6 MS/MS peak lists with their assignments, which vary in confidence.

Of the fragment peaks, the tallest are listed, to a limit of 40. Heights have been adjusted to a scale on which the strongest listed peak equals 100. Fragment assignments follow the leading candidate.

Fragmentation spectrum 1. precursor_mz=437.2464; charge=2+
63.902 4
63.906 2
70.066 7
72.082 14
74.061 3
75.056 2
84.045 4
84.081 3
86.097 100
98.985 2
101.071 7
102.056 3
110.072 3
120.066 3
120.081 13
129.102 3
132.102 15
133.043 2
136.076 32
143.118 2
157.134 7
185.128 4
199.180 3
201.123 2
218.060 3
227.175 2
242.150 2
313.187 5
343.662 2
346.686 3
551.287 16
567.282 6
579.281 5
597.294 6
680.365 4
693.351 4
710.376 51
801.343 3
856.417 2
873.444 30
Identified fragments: nothing assigned
Best hit: no peptide assigned
Measured neutral mass: 872.478 Da

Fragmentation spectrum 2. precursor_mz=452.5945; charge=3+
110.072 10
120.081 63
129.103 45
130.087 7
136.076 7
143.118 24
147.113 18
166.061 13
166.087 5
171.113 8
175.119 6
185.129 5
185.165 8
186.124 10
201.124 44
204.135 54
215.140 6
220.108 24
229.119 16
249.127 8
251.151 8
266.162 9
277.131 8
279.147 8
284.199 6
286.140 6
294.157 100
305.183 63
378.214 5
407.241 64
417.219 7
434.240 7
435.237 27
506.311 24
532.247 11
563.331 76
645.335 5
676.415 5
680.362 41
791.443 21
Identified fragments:
147.113: y1
204.135: y2
305.183: y3
680.362: y6
294.157: b2
407.241: b3
506.311: b4
563.331: b5
676.415: b6
791.443: b7
130.087: y1-NH3
186.124: y2-H2O
434.240: y4-H2O
129.103: a1
266.162: a2
143.118: GI-CO internal
171.113: GI internal
201.124: ID-CO internal
229.119: ID internal
251.151: HL internal
286.140: GID internal
110.072: immonium H
120.081: immonium F
Best hit: (cam)-VHLVGIDIFTGK
Posterior probability: 60%
Lower-ranked matches: VH(cam)LVGIDIFTGK, 10%
The site of the modification is ambiguous.
Measured neutral mass: 1354.762 Da

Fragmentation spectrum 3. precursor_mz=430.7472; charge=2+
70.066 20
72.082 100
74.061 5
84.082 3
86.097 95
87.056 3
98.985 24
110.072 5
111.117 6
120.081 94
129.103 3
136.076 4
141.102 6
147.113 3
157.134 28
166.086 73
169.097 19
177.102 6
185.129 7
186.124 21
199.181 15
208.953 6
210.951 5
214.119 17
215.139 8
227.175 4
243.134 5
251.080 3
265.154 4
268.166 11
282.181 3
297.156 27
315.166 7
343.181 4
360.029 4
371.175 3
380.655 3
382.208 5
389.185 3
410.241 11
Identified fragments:
166.086: y1
265.154: y2
214.119: b2
315.166: b3
297.156: b3-H2O
410.241: b4-H2O
87.056: a1
186.124: a2
141.102: PA-CO internal
169.097: PA internal
215.139: TL internal
268.166: PAV internal
282.181: LPA internal
70.066: immonium P
72.082: immonium V
74.061: immonium T
86.097: immonium L/I
120.081: immonium F
Best hit: NVTLPAVF
Posterior probability: 90%
Modifications: none
Bonds covered: 4 of 7
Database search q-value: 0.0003
Measured neutral mass: 859.480 Da
Termini: one end was not made by the enzyme
Residues whose order the peaks leave open: N1-V2, L4-A6

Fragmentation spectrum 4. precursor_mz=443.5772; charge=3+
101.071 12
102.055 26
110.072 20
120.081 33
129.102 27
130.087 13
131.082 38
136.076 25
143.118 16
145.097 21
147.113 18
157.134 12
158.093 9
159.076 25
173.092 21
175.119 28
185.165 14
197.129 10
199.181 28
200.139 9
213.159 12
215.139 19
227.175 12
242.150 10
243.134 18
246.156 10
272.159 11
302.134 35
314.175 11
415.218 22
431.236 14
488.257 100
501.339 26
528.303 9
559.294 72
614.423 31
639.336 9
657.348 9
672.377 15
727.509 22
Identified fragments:
175.119: y1
246.156: y2
431.236: y4
488.257: y5
559.294: y6
672.377: y7
173.092: b2
302.134: b3
415.218: b4
528.303: b5
657.348: b6
158.093: y1-NH3
639.336: b6-H2O
145.097: a2
199.181: IL-CO internal
215.139: EI-CO internal
227.175: IL internal
242.150: LAG internal
243.134: EI internal
102.055: immonium E
Best hit: TAEILELAGNAAR
Posterior probability: 99%
Modifications: none
Bonds covered: 10 of 12
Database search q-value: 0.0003
Measured neutral mass: 1327.710 Da
Termini: one end was not made by the enzyme
Residues whose order the peaks leave open: T1-A2, N10-A11

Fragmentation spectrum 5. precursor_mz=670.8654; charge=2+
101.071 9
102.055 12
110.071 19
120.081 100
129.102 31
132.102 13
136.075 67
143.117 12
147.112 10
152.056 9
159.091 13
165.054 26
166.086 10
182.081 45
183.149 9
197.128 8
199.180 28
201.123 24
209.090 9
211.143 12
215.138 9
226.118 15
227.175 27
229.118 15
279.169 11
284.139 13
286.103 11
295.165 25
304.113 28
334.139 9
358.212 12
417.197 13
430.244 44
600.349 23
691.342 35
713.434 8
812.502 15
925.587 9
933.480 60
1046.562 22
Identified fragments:
182.081: y1
295.165: y2
600.349: b5
933.480: b8
1046.562: b9
226.118: b2-NH3
183.149: PL-CO internal
199.180: IL-CO internal
201.123: DI-CO internal
211.143: PL internal
227.175: IL internal
229.118: DI internal
334.139: FAD internal
358.212: PLF internal
691.342: PLFFAD internal
120.081: immonium F
136.075: immonium Y
Best hit: NKPLFFADILY
Posterior probability: 80%
Measured neutral mass: 1339.716 Da

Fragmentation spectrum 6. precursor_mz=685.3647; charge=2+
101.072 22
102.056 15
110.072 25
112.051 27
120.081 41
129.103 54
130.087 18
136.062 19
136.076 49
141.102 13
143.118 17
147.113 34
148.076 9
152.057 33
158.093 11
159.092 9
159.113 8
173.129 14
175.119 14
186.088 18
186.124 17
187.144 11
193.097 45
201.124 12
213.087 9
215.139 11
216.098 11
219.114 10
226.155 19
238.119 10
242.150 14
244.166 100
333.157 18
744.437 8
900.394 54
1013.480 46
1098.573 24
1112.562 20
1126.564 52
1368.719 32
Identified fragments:
147.113: y1
244.166: y2
900.394: b7
1013.480: b8
1126.564: b9
129.103: y1-H2O
130.087: y1-NH3
226.155: y2-H2O
1098.573: a9
159.092: immonium W
Best hit: GRDWNVD(cam)LIPK
Posterior probability: 15%
Lower-ranked matches: GRD(cam)WNVDLIPK, 15%; (cam)-GRDWNVDLIPK, 5%
The site of the modification is ambiguous.
Measured neutral mass: 1368.715 Da

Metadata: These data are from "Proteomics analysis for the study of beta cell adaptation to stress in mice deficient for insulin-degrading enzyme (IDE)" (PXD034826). Sample: Mus musculus. enzyme=trypsin. MS/MS acquired on timsTOF. The peak lists were processed by MaxQuant, which moves fragments of known charge to their 1+ m/z.